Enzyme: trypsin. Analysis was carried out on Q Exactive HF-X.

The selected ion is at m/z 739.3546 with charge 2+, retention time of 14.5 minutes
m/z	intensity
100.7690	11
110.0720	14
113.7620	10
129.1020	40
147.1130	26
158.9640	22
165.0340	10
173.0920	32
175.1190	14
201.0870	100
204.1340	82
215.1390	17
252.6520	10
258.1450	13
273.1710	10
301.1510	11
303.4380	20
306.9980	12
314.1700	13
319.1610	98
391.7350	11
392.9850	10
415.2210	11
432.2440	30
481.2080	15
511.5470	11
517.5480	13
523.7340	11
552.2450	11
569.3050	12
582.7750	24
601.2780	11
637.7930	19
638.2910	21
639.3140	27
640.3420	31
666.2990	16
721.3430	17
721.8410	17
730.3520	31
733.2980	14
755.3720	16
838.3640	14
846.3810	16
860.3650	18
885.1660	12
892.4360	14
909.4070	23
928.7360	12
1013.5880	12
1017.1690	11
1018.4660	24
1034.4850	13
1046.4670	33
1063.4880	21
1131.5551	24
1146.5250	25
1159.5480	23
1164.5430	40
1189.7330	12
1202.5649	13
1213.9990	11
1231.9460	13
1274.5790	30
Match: AEITGNHDAHLN[Deamidated]GK [0.99]
Mods: deamidation on N12 | Monoisotopic mass: 1476.6957 Da | Matched intensity: 70% | Backbone bonds with an ion: 11 of 13 | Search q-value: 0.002 | Precursor neutral mass: 1476.695 Da
Assigned peaks:
y1 +K: 147.1130
y2 +G: 204.1340
y3 +N[Deamidated]: 319.1610
y4 +L: 432.2440
y5 +H: 569.3050
y6 +A: 640.3420
y7 +D: 755.3720
y8 +H: 892.4360
y10 +GN: 1063.4880
y11 +T: 1164.5430
y11^2: 582.7750
y12^2 +I: 639.3140
b2 +AE: 201.0870
b3 +I: 314.1700
b4 +T: 415.2210
b8: 838.3640
b9 +A: 909.4070
b10 +H: 1046.4670
b10^2: 523.7340
b11 +L: 1159.5480
b12 +N[Deamidated]: 1274.5790
b12^2: 637.7930
b13^2 +G: 666.2990
y1-H2O: 129.1020
y3-H2O: 301.1510
y11-H2O: 1146.5250
a2: 173.0920
a10: 1018.4660
a11: 1131.5551
precursor-H2O^2: 730.3520
int. IT: 215.1390
immonium H: 110.0720
b12^2 M+1: 638.2910